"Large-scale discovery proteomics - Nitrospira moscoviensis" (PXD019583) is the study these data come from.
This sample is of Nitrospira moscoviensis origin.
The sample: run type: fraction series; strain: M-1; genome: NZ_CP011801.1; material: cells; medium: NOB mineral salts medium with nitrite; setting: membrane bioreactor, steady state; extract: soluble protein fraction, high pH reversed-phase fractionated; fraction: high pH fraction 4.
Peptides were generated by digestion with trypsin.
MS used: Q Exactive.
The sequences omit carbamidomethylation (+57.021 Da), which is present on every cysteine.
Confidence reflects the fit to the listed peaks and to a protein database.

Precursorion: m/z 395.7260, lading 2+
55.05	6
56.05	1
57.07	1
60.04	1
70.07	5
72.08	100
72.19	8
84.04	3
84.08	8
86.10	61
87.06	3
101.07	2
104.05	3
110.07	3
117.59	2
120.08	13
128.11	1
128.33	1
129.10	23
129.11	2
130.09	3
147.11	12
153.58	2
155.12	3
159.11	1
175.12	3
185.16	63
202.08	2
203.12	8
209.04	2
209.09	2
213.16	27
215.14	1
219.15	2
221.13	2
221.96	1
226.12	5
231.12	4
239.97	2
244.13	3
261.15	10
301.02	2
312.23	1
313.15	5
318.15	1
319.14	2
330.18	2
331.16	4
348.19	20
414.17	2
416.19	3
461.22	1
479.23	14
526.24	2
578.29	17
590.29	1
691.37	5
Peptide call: VLVMSNK
P(correct): 0.99
Chemical formula: C34H63N9O10S
Theoretical neutral mass: 789.4419 Da
Precursor mass error: -5.6 ppm
Matched intensity: 82%
Bond coverage: 6 of 6
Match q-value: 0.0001
Taxon: Nitrospira moscoviensis
Precursor neutral mass: 789.437 Da
Order not shown by the fragments: none
Marked peaks:
ion	m/z
y1	147.11
y2	261.15
y3	348.19
y4	479.23
y5	578.29
y6	691.37
b2	213.16
b3	312.23
y1-H2O	129.10
y1-NH3	130.09
y2-NH3	244.13
y3-H2O	330.18
y3-NH3	331.16
y4-H2O	461.22
a2	185.16
int(SN)	202.08
int(VM-CO)	203.12
int(VM)	231.12
int(VMS)	318.15
imm S	60.04
imm V	72.08
imm K-NH3	84.08
imm L/I	86.10
imm N	87.06
imm M	104.05